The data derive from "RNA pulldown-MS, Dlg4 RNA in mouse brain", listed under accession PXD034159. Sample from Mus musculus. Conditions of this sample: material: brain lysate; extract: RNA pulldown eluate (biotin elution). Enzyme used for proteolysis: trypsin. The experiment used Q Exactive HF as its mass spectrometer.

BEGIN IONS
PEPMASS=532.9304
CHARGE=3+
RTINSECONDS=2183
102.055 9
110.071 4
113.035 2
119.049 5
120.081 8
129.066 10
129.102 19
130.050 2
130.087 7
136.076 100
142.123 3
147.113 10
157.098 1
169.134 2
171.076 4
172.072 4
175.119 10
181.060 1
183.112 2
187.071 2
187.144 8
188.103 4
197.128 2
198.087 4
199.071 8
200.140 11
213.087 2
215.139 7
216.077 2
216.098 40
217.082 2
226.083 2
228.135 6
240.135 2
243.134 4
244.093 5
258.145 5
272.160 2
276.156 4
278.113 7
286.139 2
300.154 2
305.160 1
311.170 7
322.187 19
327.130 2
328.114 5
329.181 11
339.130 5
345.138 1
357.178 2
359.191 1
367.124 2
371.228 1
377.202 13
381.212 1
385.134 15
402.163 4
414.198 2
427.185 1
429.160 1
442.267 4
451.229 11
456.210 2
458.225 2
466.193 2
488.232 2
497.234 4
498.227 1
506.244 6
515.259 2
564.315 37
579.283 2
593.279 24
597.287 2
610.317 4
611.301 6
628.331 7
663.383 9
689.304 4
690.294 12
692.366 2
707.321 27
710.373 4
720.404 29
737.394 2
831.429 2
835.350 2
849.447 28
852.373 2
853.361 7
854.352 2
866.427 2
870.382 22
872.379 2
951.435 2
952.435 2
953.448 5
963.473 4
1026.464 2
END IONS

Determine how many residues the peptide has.
14 residues in total.

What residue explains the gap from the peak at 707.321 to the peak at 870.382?
Delta = 163.061; match: tyrosine (Y) (residue mass 163.063).

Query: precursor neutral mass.
Computed: 1595.769 Da. Method: (m/z − 1.00728) × 3.

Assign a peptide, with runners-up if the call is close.
LTNLEGVYNSETEK
Chance of being right: 0.99
Other contenders: none found

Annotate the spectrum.
immonium E (102.055) | y1-H2O+ (129.102) | y1-NH3+ (130.087) | immonium Y (136.076) | y1+ (147.113) | internal GV (157.098) | internal EG (187.071) | a2+ (187.144) | b2-H2O+ (197.128) | internal SE-H2O (199.071) | internal NL-CO (200.140) | b2+ (215.139) | internal SE (217.082) | internal NL (228.135) | internal LE (243.134) | y2-H2O+ (258.145) | y2+ (276.156) | internal YN (278.113) | internal EGV (286.139) | internal LEG (300.154) | b3-H2O+ (311.170) | b3+ (329.181) | internal NLE (357.178) | y3-H2O+ (359.191) | y3+ (377.202) | internal NLEG (414.198) | y7-NH3++ (427.185) | b4+ (442.267) | internal TNLE (458.225) | y4-H2O+ (488.232) | y4+ (506.244) | y5+ (593.279) | b6-H2O+ (610.317) | b6-NH3+ (611.301) | b6+ (628.331) | y6-H2O+ (689.304) | y6-NH3+ (690.294) | y6+ (707.321) | b7-NH3+ (710.373) | y7-H2O+ (852.373) | y7-NH3+ (853.361) | y7+ (870.382) | y8-H2O+ (951.435) | y8-NH3+ (952.435) | y9+ (1026.464)
Further peaks fit a co-eluting peptide: TNEGVIEFR/2 at m/z 532.77, with y1+ (175.119) | b2+ (216.098) | y2+ (322.187) | b3+ (345.138) | b4+ (402.163) | y3+ (451.229) | y4+ (564.315) | y5+ (663.383) | y6+ (720.404) | y7+ (849.447)